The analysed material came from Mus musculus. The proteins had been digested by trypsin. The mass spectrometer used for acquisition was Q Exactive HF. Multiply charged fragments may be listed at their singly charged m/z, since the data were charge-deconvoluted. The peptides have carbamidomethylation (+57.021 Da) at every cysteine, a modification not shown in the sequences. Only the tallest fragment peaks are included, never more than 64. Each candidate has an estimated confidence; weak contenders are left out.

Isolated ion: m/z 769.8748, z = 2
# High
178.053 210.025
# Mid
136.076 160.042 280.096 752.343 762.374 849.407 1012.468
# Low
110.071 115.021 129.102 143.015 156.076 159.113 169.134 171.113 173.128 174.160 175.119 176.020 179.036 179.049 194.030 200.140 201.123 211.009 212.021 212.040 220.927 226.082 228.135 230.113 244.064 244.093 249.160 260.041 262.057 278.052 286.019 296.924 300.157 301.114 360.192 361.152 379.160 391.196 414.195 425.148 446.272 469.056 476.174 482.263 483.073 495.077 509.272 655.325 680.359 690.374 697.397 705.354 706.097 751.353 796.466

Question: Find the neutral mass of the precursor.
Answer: Neutral mass: 1537.735 Da; formula: (m/z − 1.00728) × 2.

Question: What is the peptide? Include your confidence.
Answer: LGENLYSGGSDGTIR
Confidence: near certain
Also possible: nothing close

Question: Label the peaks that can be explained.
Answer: y1 175.12, y4 446.27, y7 705.35, y8 762.37, y9 849.41, y10 1012.47, b2 171.11, b3 300.16, b4 414.20, b5-18 509.27, int GEN 301.11, int NLY 391.20, imm(Y) 136.08